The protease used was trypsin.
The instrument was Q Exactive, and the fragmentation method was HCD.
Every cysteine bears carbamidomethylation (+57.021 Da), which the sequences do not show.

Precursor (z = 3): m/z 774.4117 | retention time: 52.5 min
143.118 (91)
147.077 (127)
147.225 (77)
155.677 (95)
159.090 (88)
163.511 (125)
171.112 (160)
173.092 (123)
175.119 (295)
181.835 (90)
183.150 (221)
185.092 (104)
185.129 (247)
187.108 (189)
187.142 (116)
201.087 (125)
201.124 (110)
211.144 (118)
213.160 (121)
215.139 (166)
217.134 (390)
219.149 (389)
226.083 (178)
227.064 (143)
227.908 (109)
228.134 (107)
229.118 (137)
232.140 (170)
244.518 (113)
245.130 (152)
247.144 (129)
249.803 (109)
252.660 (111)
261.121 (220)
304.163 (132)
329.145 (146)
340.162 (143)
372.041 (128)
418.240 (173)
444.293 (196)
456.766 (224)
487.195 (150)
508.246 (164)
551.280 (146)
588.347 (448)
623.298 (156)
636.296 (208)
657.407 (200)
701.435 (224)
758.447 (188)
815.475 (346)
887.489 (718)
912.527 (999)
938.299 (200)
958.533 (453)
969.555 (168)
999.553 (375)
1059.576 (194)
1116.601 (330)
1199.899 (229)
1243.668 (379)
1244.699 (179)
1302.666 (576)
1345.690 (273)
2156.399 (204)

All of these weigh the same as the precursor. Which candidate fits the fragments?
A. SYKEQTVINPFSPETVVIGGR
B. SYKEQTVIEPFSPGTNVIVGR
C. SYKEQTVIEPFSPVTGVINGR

B (SYKEQTVIEPFSPGTNVIVGR).

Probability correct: 0.99
Fragment assignments: {"y_9": 912.527, "y_12": 1243.668, "y_10": 999.553, "y_8": 815.475, "y_1": 175.119, "y_9^2": 456.766, "b_5": 636.296, "y_6": 657.407, "y_4": 444.293, "y_7": 758.447, "y_2": 232.140, "b_4": 508.246}